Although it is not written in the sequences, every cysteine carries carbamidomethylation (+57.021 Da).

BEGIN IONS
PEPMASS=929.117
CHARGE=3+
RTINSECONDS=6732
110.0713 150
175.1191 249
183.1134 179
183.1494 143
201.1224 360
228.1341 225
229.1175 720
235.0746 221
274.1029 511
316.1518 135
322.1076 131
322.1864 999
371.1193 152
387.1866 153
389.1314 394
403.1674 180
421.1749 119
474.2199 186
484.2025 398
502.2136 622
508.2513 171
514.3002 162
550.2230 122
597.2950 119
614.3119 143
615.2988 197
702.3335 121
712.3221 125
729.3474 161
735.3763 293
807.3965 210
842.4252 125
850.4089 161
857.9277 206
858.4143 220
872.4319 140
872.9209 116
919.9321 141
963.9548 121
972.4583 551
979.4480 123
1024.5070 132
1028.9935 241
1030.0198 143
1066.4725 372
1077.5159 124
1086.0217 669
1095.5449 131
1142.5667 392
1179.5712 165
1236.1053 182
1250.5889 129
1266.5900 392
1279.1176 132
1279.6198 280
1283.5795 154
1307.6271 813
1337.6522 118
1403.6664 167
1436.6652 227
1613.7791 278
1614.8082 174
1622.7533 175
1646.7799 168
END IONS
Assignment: LDSGEININDTPLHSLSEDQVADFR
Confidence in the match: 0.99
Other candidates: none
PTMs: none; Formula: C118H185N33O45; Matched intensity: 70%; Bond coverage: 18 of 24; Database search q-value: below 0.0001; Precursor neutral mass: 2784.329 Da
Explained peaks:
110.07	immonium H
175.12	y1
201.12	a2
228.13	int. IN
229.12	b2
274.10	int. SGE
316.15	b3
322.19	y2
387.19	int. SGEI
389.13	int. DSGE
474.22	a5
484.20	b5-H2O
502.21	b5
508.25	y4
597.30	b6-H2O
615.30	b6
702.33	y12(2+)
712.32	b7-NH3
729.35	b7
735.38	y6
807.40	y14(2+)
842.43	b8
850.41	y7
857.93	y15(2+)
963.95	y17-NH3(2+)
972.46	y17(2+)
979.45	y8
1028.99	y18(2+)
1066.47	y9
1077.52	y19-NH3(2+)
1086.02	y19(2+)
1142.57	y20(2+)
1179.57	y10
1266.59	y11
1279.12	y23(2+)
1279.62	y23(2+) isotope
1403.67	y12
1613.78	y14

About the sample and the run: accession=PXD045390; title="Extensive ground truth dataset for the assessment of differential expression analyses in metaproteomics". Proteins were cut into peptides with trypsin. Recorded with HCD fragmentation (instrument: Orbitrap Exploris 480).